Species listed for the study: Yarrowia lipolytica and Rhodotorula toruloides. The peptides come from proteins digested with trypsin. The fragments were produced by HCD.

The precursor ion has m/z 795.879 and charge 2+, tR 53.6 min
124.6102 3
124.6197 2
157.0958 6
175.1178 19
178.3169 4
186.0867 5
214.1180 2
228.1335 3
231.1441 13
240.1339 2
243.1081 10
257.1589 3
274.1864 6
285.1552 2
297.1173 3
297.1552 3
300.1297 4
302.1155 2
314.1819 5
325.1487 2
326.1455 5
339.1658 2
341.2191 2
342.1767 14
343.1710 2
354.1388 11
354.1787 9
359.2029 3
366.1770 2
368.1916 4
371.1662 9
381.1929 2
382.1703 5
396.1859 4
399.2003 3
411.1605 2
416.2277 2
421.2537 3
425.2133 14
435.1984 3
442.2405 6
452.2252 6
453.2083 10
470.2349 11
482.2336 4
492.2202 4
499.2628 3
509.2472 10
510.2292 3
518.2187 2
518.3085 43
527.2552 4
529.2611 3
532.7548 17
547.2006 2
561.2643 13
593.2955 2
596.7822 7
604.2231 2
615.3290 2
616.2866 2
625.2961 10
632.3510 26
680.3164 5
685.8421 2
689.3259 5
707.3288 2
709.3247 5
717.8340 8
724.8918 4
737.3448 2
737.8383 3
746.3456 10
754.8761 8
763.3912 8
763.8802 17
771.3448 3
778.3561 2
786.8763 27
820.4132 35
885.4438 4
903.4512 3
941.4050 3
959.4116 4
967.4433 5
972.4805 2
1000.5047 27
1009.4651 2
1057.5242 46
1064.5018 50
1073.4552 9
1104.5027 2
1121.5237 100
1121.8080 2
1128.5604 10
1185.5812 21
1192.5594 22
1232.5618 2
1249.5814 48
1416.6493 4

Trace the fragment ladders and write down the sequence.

Precursor m/z = 795.879, charge = 2+, neutral mass = 1589.743 Da.

y ladder, starting at 19.018 for water plus a proton, read from the C-terminus:
y1 175.1178: +156.1000 = R
y2 274.1864: +99.0686 = V
y3 421.2537: +147.0673 = F
y4 518.3085: +97.0548 = P
y5 632.3510: +114.0425 = N
y6 763.3912: +131.0402 = M
y7 820.4132: +57.0220 = G
y8 967.4433: +147.0301 = M(+15.99)
y9 1064.5018: +97.0585 = P
y10 1121.5237: +57.0219 = G
y11 1192.5594: +71.0357 = A
y12 1249.5814: +57.0220 = G
Subtracting the last y ion from MH+: 341.17 = a gap, not read here

Reading from the N-terminal end, the b series starts at a proton (1.007):
b? 157.0958: +156.0885 = maybe R, or G + V; order not shown
b? 214.1180: +57.0222 = G
b? 342.1767: +128.0587 = Q
b? 399.2003: +57.0236 = G
b? 470.2349: +71.0346 = A
b? 527.2552: +57.0203 = G
b? 771.3448: +244.0896 = maybe M(+15.99) + P; order not shown
b? 959.4116: +188.0668 = maybe G + M, or S + T; order not shown
b? 1073.4552: +114.0436 = N
b? 1416.6493: +343.1941 = a gap, not read here
Beyond the last b ion, up to the whole peptide (MH+, less water): 156.09 = R

These singly charged ions give only part of the sequence: [gap 156.0885]GQGAGPM(ox)GMNPFVR.

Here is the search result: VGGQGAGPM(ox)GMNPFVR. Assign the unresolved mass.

- VG: calculated 156.090, observed 156.0885
Its calculated mass is 1589.744 Da, and the precursor gives 1589.743.

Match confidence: high
Interpreted peaks: b2 157.0958, y1 175.1178, int. GQ 186.0867, b3 214.1180, int. GGQ 243.1081, y2-NH3 257.1589, y2 274.1864, int. GGQG 300.1297, int. GPM(ox) 302.1155, a4 314.1819, b4-NH3 325.1487, b4 342.1767, b5-NH3 382.1703, b5 399.2003, y3 421.2537, a6 442.2405, b6-H2O 452.2252, b6-NH3 453.2083, b6 470.2349, a7 499.2628, b7-H2O 509.2472, b7-NH3 510.2292, y4 518.3085, b7 527.2552, y9²⁺ 532.7548, int. PM(ox)GMN 547.2006, y10²⁺ 561.2643, y12-CH4SO²⁺ 593.2955, y11²⁺ 596.7822, y5-NH3 615.3290, y12²⁺ 625.2961, y5 632.3510, y13²⁺ 689.3259, y14-NH3²⁺ 709.3247, y14²⁺ 717.8340, y15-NH3²⁺ 737.8383, y15²⁺ 746.3456, y6 763.3912, p-CH4SO²⁺ 763.8802, b9 771.3448, p-H2O²⁺ 786.8763, y7 820.4132, y8-CH4SO 903.4512, b11-H2O 941.4050, b11 959.4116, y8 967.4433, y9-CH4SO 1000.5047, y10-CH4SO 1057.5242, y9 1064.5018, b12 1073.4552, y10-NH3 1104.5027, y10 1121.5237, y11-CH4SO 1128.5604, y12-CH4SO 1185.5812, y11 1192.5594, y12-NH3 1232.5618, y12 1249.5814, b15 1416.6493